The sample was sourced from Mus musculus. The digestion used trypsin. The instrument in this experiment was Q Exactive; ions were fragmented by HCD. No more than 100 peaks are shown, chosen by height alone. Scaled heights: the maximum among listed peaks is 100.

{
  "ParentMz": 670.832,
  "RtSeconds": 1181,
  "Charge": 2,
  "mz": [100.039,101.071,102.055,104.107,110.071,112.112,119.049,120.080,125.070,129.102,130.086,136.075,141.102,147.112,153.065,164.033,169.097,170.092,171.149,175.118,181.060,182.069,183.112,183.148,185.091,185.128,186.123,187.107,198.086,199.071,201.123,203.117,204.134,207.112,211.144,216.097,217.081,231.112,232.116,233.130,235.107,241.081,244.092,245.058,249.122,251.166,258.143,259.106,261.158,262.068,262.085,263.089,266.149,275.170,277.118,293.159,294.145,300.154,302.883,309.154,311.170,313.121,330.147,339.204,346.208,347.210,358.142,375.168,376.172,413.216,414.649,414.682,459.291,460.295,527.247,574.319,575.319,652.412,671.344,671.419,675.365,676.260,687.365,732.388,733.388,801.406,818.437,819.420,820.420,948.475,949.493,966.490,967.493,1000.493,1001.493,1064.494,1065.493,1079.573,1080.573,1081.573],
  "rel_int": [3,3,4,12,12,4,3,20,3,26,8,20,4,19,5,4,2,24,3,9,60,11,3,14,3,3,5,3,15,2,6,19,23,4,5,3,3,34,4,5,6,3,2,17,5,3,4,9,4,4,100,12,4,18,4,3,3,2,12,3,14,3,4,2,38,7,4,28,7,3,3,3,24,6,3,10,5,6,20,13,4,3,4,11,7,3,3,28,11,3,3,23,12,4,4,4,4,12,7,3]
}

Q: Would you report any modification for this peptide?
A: Yes. Modification list: oxidation on M2 and deamidation on N8.

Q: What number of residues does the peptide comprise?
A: It has 13 residues.

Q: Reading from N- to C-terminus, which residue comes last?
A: Residue: lysine (K).

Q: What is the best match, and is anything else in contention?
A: {"NM[+15.9949]LFSGTN[+0.9840]IAAGK": 0.90}

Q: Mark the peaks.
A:
147.112: y1
204.134: y2
275.170: y3
346.208: y4
459.291: y5
574.319: y6
675.365: y7
732.388: y8
819.420: y9
966.490: y10
1079.573: y11
262.085: b2
375.168: b3
129.102: y1-H2O
130.086: y1-NH3
186.123: y2-H2O
187.107: y2-NH3
258.143: y3-NH3
801.406: y9-H2O
948.475: y10-H2O
198.086: b2-CH4SO
245.058: b2-NH3
311.170: b3-CH4SO
358.142: b3-NH3
185.128: internal IA
199.071: internal TN[+0.9840]-H2O
207.112: internal FS-CO
217.081: internal TN[+0.9840]
235.107: internal FS
261.158: internal LF
300.154: internal N[+0.9840]IA
120.080: F immonium
263.089: b2 M+1
347.210: y4 M+1
376.172: b3 M+1
460.295: y5 M+1
575.319: y6 M+1
733.388: y8 M+1
820.420: y9 M+1
967.493: y10 M+1
1080.573: y11 M+1
1081.573: y11 M+2

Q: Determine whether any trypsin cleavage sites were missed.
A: None present.

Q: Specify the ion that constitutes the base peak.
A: At m/z 262.085 the ion is b2, which denotes the first 2 residues (NM), charge 1+.

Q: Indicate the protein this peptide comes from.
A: Sarcoplasmic/endoplasmic reticulum calcium ATPase 1 (Atp2a1, Q8R429), residues 206 to 218 (not unique: other genes encoding it, 1).

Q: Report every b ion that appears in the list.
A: b2 and b3.